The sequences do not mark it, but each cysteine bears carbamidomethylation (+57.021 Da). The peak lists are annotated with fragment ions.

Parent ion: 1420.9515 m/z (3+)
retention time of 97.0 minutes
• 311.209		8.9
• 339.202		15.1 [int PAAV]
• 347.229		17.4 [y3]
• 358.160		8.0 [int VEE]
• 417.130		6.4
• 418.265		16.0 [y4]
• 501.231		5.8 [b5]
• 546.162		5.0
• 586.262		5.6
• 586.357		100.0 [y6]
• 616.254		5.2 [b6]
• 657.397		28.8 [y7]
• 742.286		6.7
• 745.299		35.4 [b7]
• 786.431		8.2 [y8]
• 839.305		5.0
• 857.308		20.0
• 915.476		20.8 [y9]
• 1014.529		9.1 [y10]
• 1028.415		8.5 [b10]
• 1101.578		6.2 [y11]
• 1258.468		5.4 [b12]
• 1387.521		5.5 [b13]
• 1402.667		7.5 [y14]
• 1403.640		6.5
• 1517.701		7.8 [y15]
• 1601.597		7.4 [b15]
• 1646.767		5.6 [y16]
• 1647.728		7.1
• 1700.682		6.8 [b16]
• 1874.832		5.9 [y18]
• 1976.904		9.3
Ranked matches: {"AKADDDEPGEDDEVDVEELDVTDLEDGDESVEEAPAAVTK": "99%"}
Calculated mass: 4259.8249 Da
Precursor mass error: +1.8 ppm
Precursor neutral mass: 4259.833 Da
Stretches of unproven order: A1-D5, P8-E10, V14-D15, E17-T22, D23-L24, G27-E29, P35-A36, V38-K40

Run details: This one is from Microbacterium sp. LEw-1055. The enzyme used for digestion was trypsin. Source instrument: Q Exactive HF.